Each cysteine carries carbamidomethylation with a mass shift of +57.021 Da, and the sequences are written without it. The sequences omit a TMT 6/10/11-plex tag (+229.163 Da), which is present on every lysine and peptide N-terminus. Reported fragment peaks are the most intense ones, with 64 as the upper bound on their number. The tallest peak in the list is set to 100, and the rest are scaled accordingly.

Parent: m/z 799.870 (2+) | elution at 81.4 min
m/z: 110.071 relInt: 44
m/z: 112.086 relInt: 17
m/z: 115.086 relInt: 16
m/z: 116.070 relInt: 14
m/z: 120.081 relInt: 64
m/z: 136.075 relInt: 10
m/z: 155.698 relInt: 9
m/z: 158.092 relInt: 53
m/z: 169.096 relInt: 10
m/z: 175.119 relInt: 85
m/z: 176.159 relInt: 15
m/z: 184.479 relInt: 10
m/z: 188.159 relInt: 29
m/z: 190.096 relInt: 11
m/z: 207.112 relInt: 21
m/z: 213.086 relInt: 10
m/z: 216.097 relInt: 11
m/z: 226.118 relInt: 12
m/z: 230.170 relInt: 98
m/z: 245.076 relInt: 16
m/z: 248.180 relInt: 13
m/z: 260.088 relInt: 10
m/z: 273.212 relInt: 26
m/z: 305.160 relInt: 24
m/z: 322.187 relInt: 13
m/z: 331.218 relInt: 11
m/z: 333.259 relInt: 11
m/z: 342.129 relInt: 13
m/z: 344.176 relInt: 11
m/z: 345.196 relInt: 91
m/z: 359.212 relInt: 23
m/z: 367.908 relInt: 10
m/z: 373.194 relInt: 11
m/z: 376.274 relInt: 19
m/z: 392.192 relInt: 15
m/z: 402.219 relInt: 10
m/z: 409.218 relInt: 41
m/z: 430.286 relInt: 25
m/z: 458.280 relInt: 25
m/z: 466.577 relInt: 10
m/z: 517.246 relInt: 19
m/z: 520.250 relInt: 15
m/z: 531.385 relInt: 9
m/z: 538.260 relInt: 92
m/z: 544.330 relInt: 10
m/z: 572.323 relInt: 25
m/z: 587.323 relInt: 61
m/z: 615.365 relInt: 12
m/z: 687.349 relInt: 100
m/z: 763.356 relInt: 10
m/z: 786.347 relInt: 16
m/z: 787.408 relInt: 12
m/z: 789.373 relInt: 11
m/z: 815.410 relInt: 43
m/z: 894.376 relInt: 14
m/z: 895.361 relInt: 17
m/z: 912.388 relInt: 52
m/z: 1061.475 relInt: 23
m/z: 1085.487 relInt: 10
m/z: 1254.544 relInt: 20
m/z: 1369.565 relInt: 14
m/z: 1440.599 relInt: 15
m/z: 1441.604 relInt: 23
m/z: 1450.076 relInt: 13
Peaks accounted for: 175.12 -> y1 +R, 322.19 -> y2 +F, 409.22 -> y3 +S, 538.26 -> y4 +E, 912.39 -> y7 +QMD, 1254.54 -> y10 +IND, 345.20 -> b1 +D, 458.28 -> b2 +I, 572.32 -> b3 +N, 687.35 -> b4 +D, 815.41 -> b5 +Q, 1061.48 -> b7 +MD, 158.09 -> y1-17, 305.16 -> y2-17, 392.19 -> y3-17, 520.25 -> y4-18, 894.38 -> y7-18, 895.36 -> y7-17, 430.29 -> a2, 544.33 -> a3, 787.41 -> a5, 245.08 -> int(DE), 112.09 -> immonium R-17, 120.08 -> immonium F, 230.17 -> intact tag
Top hit: DINDQMDESFR
Match confidence: very strong, 99%
PTMs: only the fixed ones; Formula: C63[13C]4H104N17[15N]O25S; Calculated monoisotopic mass: 1597.7245 Da; Intensity explained: 62%; Bonds covered: 9 of 10; From protein: Pleckstrin homology-like domain family B member 2 (PHLDB2, Q86SQ0); Species: Homo sapiens; Observed mass: 1597.725 Da; Order taken from the database: M6-D7

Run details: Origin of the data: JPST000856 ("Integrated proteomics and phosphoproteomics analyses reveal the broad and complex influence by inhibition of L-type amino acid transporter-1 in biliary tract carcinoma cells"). The origin of the sample is Homo sapiens. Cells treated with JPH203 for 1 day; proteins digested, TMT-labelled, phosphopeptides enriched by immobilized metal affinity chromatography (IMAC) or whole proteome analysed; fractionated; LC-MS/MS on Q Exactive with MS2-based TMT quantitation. Conditions of this sample: strain: KKU-213; material: biliary tract cancer cells; extract: whole proteome. Proteins were cut into peptides with trypsin. The measurements were made on Q Exactive.